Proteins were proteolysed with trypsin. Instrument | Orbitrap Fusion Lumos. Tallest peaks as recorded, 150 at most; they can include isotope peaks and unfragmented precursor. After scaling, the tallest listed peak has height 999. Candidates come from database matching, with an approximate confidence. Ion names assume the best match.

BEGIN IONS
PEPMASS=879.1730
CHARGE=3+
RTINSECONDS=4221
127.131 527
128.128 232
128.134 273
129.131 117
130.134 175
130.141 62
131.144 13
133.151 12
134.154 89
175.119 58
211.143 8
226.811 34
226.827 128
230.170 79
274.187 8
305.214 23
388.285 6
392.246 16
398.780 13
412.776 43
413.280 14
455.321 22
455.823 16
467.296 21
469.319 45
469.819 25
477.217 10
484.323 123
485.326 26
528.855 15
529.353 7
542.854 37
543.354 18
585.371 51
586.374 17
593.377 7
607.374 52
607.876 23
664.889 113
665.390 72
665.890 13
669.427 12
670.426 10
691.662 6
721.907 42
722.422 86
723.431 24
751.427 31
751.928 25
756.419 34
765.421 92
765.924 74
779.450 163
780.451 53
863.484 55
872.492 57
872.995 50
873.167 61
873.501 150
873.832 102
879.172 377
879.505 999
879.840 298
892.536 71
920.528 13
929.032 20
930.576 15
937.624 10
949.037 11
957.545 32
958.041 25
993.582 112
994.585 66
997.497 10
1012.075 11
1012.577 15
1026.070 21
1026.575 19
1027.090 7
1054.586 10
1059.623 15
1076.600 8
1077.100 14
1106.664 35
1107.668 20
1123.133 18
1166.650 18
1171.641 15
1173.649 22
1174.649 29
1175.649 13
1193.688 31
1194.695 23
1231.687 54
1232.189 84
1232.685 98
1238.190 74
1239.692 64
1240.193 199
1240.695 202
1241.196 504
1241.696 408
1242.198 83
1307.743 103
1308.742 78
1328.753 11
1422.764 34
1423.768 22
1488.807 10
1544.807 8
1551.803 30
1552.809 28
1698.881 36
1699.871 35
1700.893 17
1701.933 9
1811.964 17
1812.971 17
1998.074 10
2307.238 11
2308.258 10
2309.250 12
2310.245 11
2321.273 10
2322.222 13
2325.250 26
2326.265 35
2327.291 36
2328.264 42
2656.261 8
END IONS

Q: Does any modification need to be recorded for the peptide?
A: Yes. What should be reported: a TMTpro tag on the N-terminus and a TMTpro tag on K2.

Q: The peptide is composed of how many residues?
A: Number of residues: 18.

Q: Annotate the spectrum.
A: 879.505: precursor+++ isotope; 127.131: reporter; 879.172: precursor+++; 879.840: precursor+++ 2nd isotope; 128.134: reporter; 128.128: reporter; 130.134: reporter; 779.450: y7; 873.501: precursor-NH3+++; 484.323: y4; 129.131: reporter; 664.889: b6++; 993.582: y9; 1307.743: y12; 873.832: precursor-NH3+++ isotope; 765.421: b8++; 134.154: reporter; 722.422: y6; 1308.742: y12 isotope; 765.924: b8++ isotope; 665.390: b6++ isotope; 892.536: y8; 994.585: y9 isotope; 130.141: reporter; 873.167: precursor-H2O+++; 175.119: y1; 872.492: b10++; 863.484: b10-H2O++; 780.451: y7 isotope; 607.374: b5++; 585.371: y5; 872.995: b10++ isotope; 469.319: b3++; 412.776: b2++; 721.907: b7++; 542.854: b4++; 1698.881: y15; 1699.871: y15 isotope; 1106.664: y10; 756.419: b8-H2O++; 1422.764: y13; 957.545: b12++; 1193.688: y11; 1551.803: y14; 1552.809: y14 isotope; 485.326: y4 isotope; 469.819: b3++ isotope; 958.041: b12++ isotope; 723.431: y6 isotope; 305.214: cleaved tag; 607.876: b5++ isotope; 1194.695: y11 isotope; 1423.768: y13 isotope; 1026.070: b13++; 467.296: y4-NH3; 1107.668: y10 isotope; 929.032: b11++; 1026.575: b13++ isotope; 543.354: b4++ isotope; 1812.971: y16 isotope; 1811.964: y16; 586.374: y5 isotope; 392.246: b1; 1077.100: b14++ isotope; 413.280: b2++ isotope; 131.144: reporter; 920.528: b11-NH3++; 665.890: b6++ 2nd isotope; 133.151: reporter; 1328.753: b6; 949.037: b12-NH3++; 937.624: b3; 1076.600: b14++; 211.143: internal-PL; 274.187: y2

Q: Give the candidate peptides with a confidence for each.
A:
1. (tmtpro)-SK(tmtpro)IFEDNSLTIGHTPLVR	0.99

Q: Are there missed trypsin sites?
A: missed=1; after K2.